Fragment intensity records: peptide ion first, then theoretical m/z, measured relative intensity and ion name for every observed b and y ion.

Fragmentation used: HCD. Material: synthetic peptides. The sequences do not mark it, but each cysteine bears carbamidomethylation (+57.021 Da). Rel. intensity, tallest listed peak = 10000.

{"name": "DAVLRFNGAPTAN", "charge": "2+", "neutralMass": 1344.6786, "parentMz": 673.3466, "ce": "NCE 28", "mz_values": [1213.63, 1142.60, 1060.55, 947.47, 944.49, 873.46, 816.44, 791.37, 702.39, 644.30, 571.80, 555.32, 530.26, 521.28, 473.24, 472.75, 437.23, 402.20, 399.22, 305.15, 286.14, 204.10, 187.07, 133.06], "intensity_values": [838, 1045, 443, 279, 10000, 539, 816, 132, 227, 67, 469, 569, 180, 250, 382, 719, 180, 7212, 142, 250, 669, 1473, 999, 1621], "label": ["b12", "b11", "y10", "y9", "b9", "b8", "b7", "y8", "b6", "y7", "b11^2+", "b5", "y6", "b10^2+", "y5", "b9^2+", "b8^2+", "y4", "b4", "y3", "b3", "y2", "b2", "y1"]}

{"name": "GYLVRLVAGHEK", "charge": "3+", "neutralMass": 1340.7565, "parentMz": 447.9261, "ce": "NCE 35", "mz_values": [753.43, 702.43, 640.34, 589.35, 561.34, 541.27, 504.80, 470.24, 455.27, 413.21, 334.18, 276.16, 271.14, 221.09, 147.11], "intensity_values": [383, 359, 415, 629, 10000, 1816, 4521, 677, 676, 638, 455, 1272, 263, 1382, 2263], "label": ["y7", "b6", "y6", "b5", "y10^2+", "y5", "y9^2+", "y4", "y8^2+", "y3", "b3", "y2", "y5^2+", "b2", "y1"]}

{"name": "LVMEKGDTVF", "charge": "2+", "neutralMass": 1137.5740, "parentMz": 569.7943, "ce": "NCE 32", "mz_values": [1025.50, 973.50, 926.43, 874.43, 795.39, 773.39, 666.35, 601.34, 487.25, 473.24, 344.20, 265.15, 213.16, 166.09], "intensity_values": [558, 1109, 4270, 2510, 821, 893, 1287, 417, 195, 800, 451, 545, 4255, 10000], "label": ["y9", "b9", "y8", "b8", "y7", "b7", "y6", "b5", "b9^2+", "b4", "b3", "y2", "b2", "y1"]}

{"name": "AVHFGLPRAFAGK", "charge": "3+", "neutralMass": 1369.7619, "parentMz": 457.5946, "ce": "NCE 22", "mz_values": [1063.60, 916.54, 746.43, 650.37, 625.35, 612.84, 600.84, 584.32, 548.81, 532.31, 493.28, 458.77, 455.24, 430.26, 373.72, 308.17, 204.13, 171.11, 147.11], "intensity_values": [225, 481, 313, 218, 136, 2209, 10000, 736, 248, 8410, 88, 3124, 910, 89, 378, 2864, 282, 969, 517], "label": ["y10", "y9", "y7", "y12^2+", "b6", "b12^2+", "y11^2+", "b11^2+", "b10^2+", "y10^2+", "y5", "y9^2+", "b4", "y8^2+", "y7^2+", "b3", "y2", "b2", "y1"]}

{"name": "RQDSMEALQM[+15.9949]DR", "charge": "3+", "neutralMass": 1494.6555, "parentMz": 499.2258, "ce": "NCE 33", "mz_values": [931.43, 878.40, 818.35, 749.36, 747.31, 678.32, 618.27, 565.24, 487.23, 437.18, 409.68, 400.19, 375.18, 374.16, 339.67, 290.15, 285.17, 283.12, 244.12, 175.12], "intensity_values": [784, 991, 8442, 2479, 10000, 3582, 6929, 9077, 7236, 3613, 167, 1852, 190, 561, 1107, 1500, 191, 505, 221, 3420], "label": ["b8", "y7", "b7", "y6", "b6", "y5", "b5", "y4", "b4", "y3", "b7^2+", "b3", "y6^2+", "b6^2+", "y5^2+", "y2", "b2", "y4^2+", "b4^2+", "y1"]}

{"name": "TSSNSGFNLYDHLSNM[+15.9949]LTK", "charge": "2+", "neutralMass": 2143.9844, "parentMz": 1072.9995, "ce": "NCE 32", "mz_values": [1668.81, 1464.72, 1350.67, 1323.56, 1237.59, 1074.52, 1071.47, 1022.48, 978.96, 959.50, 935.44, 908.41, 878.42, 822.44, 732.86, 709.35, 681.28, 622.32, 477.19, 361.24, 248.16, 189.09, 147.11], "intensity_values": [1230, 5786, 6196, 3452, 9365, 6577, 1353, 1514, 4060, 10000, 1604, 3232, 3691, 4983, 1282, 9043, 1987, 2064, 1660, 4749, 9316, 5186, 3423], "label": ["y14", "y12", "y11", "b12", "y10", "y9", "b10", "y18^2+", "y17^2+", "y8", "y16^2+", "b9", "y15^2+", "y7", "y12^2+", "y6", "b7", "y5", "b5", "y3", "y2", "b2", "y1"]}